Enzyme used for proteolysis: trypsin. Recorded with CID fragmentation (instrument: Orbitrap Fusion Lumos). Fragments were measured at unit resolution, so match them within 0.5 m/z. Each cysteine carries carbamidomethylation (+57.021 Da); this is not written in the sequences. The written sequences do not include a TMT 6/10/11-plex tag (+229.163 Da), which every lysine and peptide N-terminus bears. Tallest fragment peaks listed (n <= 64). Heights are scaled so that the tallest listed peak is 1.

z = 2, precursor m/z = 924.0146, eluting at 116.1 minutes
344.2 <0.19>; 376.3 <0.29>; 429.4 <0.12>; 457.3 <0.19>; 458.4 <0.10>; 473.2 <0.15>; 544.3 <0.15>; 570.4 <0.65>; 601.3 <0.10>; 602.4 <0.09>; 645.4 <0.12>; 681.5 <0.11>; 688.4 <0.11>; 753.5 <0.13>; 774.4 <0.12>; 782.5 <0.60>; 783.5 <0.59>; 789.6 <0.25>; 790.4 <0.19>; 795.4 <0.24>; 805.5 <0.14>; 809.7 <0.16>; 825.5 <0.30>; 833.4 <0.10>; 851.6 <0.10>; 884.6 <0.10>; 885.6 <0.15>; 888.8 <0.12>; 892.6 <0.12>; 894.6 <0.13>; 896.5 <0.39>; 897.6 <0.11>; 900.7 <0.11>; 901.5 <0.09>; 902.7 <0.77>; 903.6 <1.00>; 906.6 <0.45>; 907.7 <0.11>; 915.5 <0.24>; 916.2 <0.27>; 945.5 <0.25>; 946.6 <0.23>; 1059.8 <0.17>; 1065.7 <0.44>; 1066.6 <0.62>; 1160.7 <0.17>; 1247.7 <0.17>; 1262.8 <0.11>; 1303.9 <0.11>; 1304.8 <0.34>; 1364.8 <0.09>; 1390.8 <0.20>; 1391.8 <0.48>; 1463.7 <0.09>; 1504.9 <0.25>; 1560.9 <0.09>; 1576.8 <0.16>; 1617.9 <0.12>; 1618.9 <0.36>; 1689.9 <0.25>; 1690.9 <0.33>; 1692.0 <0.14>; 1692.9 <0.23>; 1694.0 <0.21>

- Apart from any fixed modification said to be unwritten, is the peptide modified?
  No modification to report.

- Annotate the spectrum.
  782.5 y7+ | 945.5 y8+ | 1303.9 y12+ | 1390.8 y13+ | 344.2 b1+ | 457.3 b2+ | 544.3 b3+ | 601.3 b4+ | 688.4 b5+ | 789.6 b6+ | 902.7 b7+ | 1065.7 b8+ | 884.6 b7-H2O+ | 885.6 b7-NH3+ | 429.4 a2+

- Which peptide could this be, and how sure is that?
  NLSGSTLYPVSNIPR
Probability: 0.99

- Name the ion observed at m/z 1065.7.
  Ion b8+ is the peak at m/z 1065.7: the first 8 residues (NLSGSTLY), charge 1+.

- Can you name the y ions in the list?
  y7, y8, y12 and y13.

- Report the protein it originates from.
  DNA-binding protein RFX7 (RFX7, Q2KHR2), residues 1176 to 1190.